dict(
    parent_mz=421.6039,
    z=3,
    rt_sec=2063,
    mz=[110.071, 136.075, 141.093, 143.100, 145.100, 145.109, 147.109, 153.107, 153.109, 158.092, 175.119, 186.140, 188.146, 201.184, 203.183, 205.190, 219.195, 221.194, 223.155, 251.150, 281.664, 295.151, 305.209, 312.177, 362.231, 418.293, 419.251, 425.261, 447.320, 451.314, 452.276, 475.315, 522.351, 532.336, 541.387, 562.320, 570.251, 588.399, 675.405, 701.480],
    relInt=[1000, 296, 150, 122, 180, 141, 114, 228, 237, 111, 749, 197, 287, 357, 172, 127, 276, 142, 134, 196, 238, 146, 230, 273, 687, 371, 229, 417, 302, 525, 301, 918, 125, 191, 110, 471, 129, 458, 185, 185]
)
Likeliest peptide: (itraq8)-GLLLHIHR (confident)
Calculated monoisotopic mass: 1261.7926 Da | Share of listed intensity explained: 55% | Cleavages seen: 7 of 7 | Measured neutral mass: 1261.790 Da | Peptide ends: one end was not made by the enzyme | Residues whose order the peaks leave open: none
What each peak is: 110.071 -> immonium H, 475.315 -> b2, 175.119 -> y1, 362.231 -> b1, 562.320 -> y4, 588.399 -> b3, 425.261 -> y3, 447.320 -> a2, 312.177 -> y2, 281.664 -> y4++, 251.150 -> int(LH), 675.405 -> y5, 701.480 -> b4, 295.151 -> y2-NH3, 223.155 -> int(LH-CO), 158.092 -> y1-NH3

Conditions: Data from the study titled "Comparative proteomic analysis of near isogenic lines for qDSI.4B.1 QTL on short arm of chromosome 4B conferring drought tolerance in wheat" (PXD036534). Sample origin: Triticum aestivum. The sample: strain: near-isogenic line pair qDSI.4B.1-8; material: flag leaf; time: 7 days after anthesis; fraction: 8. Digestion of the proteins employed trypsin. Instrument | Q Exactive HF.